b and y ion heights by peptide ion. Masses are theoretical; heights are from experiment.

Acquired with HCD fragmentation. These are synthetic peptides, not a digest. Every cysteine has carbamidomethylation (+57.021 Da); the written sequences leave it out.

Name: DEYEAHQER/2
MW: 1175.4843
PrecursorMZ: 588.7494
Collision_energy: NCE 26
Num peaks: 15
175.119 15 y1
245.077 58 b2
304.162 18 y2
385.183 12 y6²⁺
408.140 25 b3
432.220 35 y3
466.715 100 y7²⁺
531.236 29 y8²⁺
537.183 19 b4
569.279 56 y4
640.316 62 y5
745.279 12 b6
769.359 65 y6
932.422 33 y7
1002.380 9 b8

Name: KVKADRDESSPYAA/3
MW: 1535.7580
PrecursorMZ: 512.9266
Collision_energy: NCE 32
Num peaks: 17
161.092 34 y2
228.171 3 b2
324.155 1 y3
356.266 1 b3
407.233 1 b7²⁺
421.208 1 y4
427.303 1 b4
471.754 1 b8²⁺
515.270 2 b9²⁺
558.786 81 b10²⁺
607.312 48 b11²⁺
688.844 100 b12²⁺
724.362 30 b13²⁺
813.458 1 b7
942.500 1 b8
1029.532 1 b9
1116.564 3 b10

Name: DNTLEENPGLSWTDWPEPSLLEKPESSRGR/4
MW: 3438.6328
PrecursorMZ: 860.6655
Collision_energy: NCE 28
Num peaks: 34
175.119 4 y1
230.077 14 b2
331.125 13 b3
394.704 4 y7²⁺
444.209 2 b4
458.752 4 y8²⁺
485.935 5 y13³⁺
523.273 3 y9²⁺
561.300 8 y15³⁺
562.306 4 y5
573.251 4 b5
579.815 2 y10²⁺
623.327 4 y16³⁺
702.294 3 b6
728.399 40 y13²⁺
786.389 1 y20³⁺
788.401 3 y7
792.921 6 y14²⁺
816.337 4 b7
841.447 100 y15²⁺
875.442 7 y23³⁺
916.496 4 y8
934.487 42 y16²⁺
956.470 2 y25³⁺
970.411 2 b9
992.000 18 y17²⁺
1042.524 26 y18²⁺
1045.538 3 y9
1083.495 3 b10
1135.564 9 y19²⁺
1179.080 14 y20²⁺
1235.622 2 y21²⁺
1312.659 5 y23²⁺
1455.791 2 y13

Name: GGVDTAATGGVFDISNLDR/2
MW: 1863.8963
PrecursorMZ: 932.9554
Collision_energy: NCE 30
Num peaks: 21
175.119 50 y1
214.119 11 b3
290.146 10 y2
329.146 18 b4
403.230 6 y3
430.193 20 b5
501.230 24 b6
517.273 10 y4
572.267 12 b7
604.305 38 y5
673.315 8 b8
717.389 41 y6
832.416 27 y7
886.427 7 b11
979.484 55 y8
1078.553 18 y9
1135.574 36 y10
1192.596 100 y11
1293.643 88 y12
1364.680 67 y13
1435.718 32 y14

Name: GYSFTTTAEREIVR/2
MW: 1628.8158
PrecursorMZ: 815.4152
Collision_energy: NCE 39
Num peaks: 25
175.119 100 y1
221.092 66 b2
274.187 12 y2
308.124 56 b3
387.271 22 y3
436.751 6 y7²⁺
455.193 1 b4
487.275 6 y8²⁺
516.314 16 y4
537.799 8 y9²⁺
556.240 3 b5
588.323 7 y10²⁺
661.857 9 y11²⁺
672.415 7 y5
705.373 13 y12²⁺
786.904 3 y13²⁺
872.495 4 y7
973.543 5 y8
1074.590 5 y9
1175.638 4 y10
1243.559 7 b11
1322.706 1 y11
1356.643 5 b12
1409.738 2 y12
1455.711 4 b13

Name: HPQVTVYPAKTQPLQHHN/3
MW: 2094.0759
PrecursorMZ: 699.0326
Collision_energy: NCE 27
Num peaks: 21
133.061 19 y1
235.119 62 b2
270.120 48 y2
407.179 17 y3
487.744 14 y8²⁺
535.237 11 y4
551.791 20 y9²⁺
635.836 57 y11²⁺
662.362 27 b6
675.862 21 b12²⁺
717.368 17 y12²⁺
745.374 100 y6
817.426 14 y14²⁺
825.425 50 b7
866.960 22 y15²⁺
913.489 25 b16²⁺
922.478 24 b8
930.989 17 y16²⁺
974.480 45 y8
979.516 32 y17²⁺
993.515 27 b9

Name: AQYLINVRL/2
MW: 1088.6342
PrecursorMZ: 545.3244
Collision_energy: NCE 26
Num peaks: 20
132.102 1 y1
200.103 100 b2
288.203 7 y2
307.703 1 y5²⁺
363.166 37 b3
364.245 1 y6²⁺
387.271 5 y3
445.777 6 y7²⁺
476.250 11 b4
479.777 1 b8²⁺
501.314 35 y4
509.806 3 y8²⁺
589.334 2 b5
614.398 46 y5
703.377 1 b6
727.482 36 y6
802.446 1 b7
890.546 85 y7
958.547 1 b8
1018.604 1 y8

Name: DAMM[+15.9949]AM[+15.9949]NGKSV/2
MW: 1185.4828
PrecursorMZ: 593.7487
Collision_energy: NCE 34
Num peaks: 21
118.086 23 y1
187.071 76 b2
205.118 100 y2
318.112 82 b3
333.213 18 y3
361.679 2 y7²⁺
390.235 25 y4
435.196 18 y8²⁺
465.147 31 b4
500.717 37 y9²⁺
504.278 31 y5
535.209 4 b10²⁺
536.184 15 b5
651.313 33 y6
683.220 10 b6
722.350 78 y7
854.284 5 b8
869.386 44 y8
982.379 2 b9
1000.426 11 y9
1069.411 3 b10

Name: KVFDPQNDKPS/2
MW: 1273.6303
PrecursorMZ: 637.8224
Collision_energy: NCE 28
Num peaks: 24
203.103 100 y2
228.171 13 b2
331.198 11 y3
375.239 8 b3
393.193 3 y7²⁺
446.225 2 y4
450.707 1 y8²⁺
472.727 1 b8²⁺
490.266 64 b4
524.241 1 y9²⁺
536.775 3 b9²⁺
560.267 3 y5
573.775 1 y10²⁺
585.301 10 b10²⁺
587.319 1 b5
688.326 1 y6
715.377 4 b6
785.379 55 y7
829.420 3 b7
900.406 7 y8
944.447 13 b8
1047.474 22 y9
1072.542 33 b9
1146.543 8 y10

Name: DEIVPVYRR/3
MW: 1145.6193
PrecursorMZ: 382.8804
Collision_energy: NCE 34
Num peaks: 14
175.119 18 y1
245.077 13 b2
247.645 1 y3²⁺
297.180 2 y4²⁺
331.220 1 y2
345.706 100 y5²⁺
358.161 1 b3
395.240 40 y6²⁺
451.782 19 y7²⁺
494.283 2 y3
516.303 6 y8²⁺
593.352 2 y4
690.405 12 y5
789.473 1 y6

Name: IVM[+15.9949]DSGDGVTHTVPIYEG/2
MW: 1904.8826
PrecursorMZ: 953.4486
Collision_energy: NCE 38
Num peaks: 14
205.082 28 y2
213.160 100 b2
360.195 35 b3
368.145 59 y3
562.254 6 b5
578.282 44 y5
615.277 4 b12²⁺
791.324 8 b8
890.392 8 b9
915.457 5 y8
1128.499 10 b11
1229.547 12 b12
1328.615 8 b13
1431.675 4 y14